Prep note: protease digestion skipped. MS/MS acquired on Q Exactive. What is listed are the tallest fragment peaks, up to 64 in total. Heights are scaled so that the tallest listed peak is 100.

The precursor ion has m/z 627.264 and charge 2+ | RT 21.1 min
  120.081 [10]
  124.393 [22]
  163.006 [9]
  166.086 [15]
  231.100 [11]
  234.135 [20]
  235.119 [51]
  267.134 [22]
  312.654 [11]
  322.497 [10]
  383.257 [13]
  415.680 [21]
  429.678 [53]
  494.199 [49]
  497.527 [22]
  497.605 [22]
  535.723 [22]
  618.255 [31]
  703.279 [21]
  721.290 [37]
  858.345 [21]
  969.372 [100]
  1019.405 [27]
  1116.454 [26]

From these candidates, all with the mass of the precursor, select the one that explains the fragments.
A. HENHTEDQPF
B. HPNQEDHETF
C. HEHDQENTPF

B
Matched ions (b and y): 2 for A, 9 for B and 2 for C.

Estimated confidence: high, 99%
Annotation: [(166.09, "y(1) +F"), (267.13, "y(2) +T"), (1019.41, "y(8)"), (1116.45, "y(9) +P"), (235.12, "b(2) +HP"), (721.29, "b(6)"), (858.35, "b(7) +H"), (429.68, "b(7)²⁺"), (494.20, "b(8)²⁺ +E"), (703.28, "b(6)-H2O"), (969.37, "b(8)-H2O"), (618.26, "precursor-H2O²⁺"), (231.10, "internal ET"), (120.08, "imm(F)")]